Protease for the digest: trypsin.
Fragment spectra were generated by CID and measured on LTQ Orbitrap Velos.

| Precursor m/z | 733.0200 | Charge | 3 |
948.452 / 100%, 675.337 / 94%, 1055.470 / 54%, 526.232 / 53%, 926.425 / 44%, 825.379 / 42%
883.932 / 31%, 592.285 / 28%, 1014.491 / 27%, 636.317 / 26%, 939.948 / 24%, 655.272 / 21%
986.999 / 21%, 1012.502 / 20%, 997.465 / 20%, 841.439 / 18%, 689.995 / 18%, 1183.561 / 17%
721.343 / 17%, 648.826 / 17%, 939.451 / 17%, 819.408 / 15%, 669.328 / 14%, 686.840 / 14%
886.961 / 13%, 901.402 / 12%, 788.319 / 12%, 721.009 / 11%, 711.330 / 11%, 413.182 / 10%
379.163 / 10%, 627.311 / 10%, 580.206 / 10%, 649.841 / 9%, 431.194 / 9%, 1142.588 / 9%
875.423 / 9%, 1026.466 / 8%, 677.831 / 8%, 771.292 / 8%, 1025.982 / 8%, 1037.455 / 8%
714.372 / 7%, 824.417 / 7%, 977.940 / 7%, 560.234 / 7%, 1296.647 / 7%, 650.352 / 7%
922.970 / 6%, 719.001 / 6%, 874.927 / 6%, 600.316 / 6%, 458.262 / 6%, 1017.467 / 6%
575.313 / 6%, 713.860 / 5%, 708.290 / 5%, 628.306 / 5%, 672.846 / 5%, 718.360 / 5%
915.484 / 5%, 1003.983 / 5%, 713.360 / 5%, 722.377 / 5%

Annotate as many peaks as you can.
{"y3 +CEK": 379.163, "y4 +F": 526.232, "y5 +E": 655.272, "y7 +VA": 825.379, "y8 +T": 926.425, "y9 +E": 1055.470, "y10 +K": 1183.561, "y10++": 592.285, "y11 +L": 1296.647, "y11++": 648.826, "y14++ +NNI": 819.408, "y15++ +E": 883.932, "y16++ +E": 948.452, "y17++ +K": 1012.502, "y17+++": 675.337, "b3 +(ac)-MKE": 431.194, "b4 +E": 560.234, "b6 +NN": 788.319, "b7 +I": 901.402, "b8 +L": 1014.491, "b9 +K": 1142.588, "b10++ +E": 636.317, "b11++ +T": 686.840, "b17++": 1025.982, "y9-H2O": 1037.455, "y15-H2O++": 874.927, "y15-NH3++": 875.423, "y16-H2O++": 939.451, "y16-NH3++": 939.948, "y17-NH3++": 1003.983, "b3-H2O": 413.182, "b6-NH3": 771.292, "b8-NH3": 997.465, "b10-H2O++": 627.311, "b11-H2O++": 677.831, "b17-NH3++": 1017.467, "int KETV": 458.262}

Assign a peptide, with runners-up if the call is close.
(ac)-MKEENNILKETVAEFCEK (very high)